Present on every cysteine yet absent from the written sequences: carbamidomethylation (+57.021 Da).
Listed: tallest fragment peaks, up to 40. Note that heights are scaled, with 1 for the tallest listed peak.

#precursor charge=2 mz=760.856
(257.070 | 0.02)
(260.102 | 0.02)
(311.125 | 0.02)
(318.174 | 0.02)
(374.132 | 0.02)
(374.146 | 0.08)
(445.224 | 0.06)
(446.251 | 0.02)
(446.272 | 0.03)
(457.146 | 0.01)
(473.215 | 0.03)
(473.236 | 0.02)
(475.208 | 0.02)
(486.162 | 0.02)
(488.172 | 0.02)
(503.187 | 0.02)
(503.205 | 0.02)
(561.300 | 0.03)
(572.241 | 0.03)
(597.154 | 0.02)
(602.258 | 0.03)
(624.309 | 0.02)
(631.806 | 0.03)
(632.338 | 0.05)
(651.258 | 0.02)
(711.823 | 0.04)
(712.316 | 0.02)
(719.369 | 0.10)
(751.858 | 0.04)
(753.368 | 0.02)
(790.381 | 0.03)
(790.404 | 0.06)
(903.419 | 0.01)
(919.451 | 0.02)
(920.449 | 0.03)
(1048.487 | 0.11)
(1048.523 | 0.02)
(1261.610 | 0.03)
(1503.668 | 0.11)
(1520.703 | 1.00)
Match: VCNVEEASADKGNK [99%]
Modifications: only the fixed ones | Chemical formula: C60H101N19O25S | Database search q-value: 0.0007 | Source protein: Ribosome-binding ATPase YchF (ychF, A0A0H3C709) | Organism: Caulobacter vibrioides | Specificity: one end was not made by the enzyme | Order not fixed by the main ion series: V1-C2, G12-K14
Fragment matches:
y3 +GNK: 318.174
y4 +K: 446.272
y5 +D: 561.300
y6 +A: 632.338
y7 +S: 719.369
y8 +A: 790.404
y9 +E: 919.451
y10 +E: 1048.487
y12 +NV: 1261.610
b2 +VC: 260.102
b3 +N: 374.146
b4 +V: 473.215
b5 +E: 602.258
a4: 445.224
precursor-H2O²⁺: 751.858
precursor: 1520.703
CNVE internal: 503.187

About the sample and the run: Sampled organism(s): Caulobacter vibrioides NA1000. Experimental condition: strain: NA1000; material: whole cells. Digestion of the proteins employed trypsin. Source instrument: timsTOF Pro.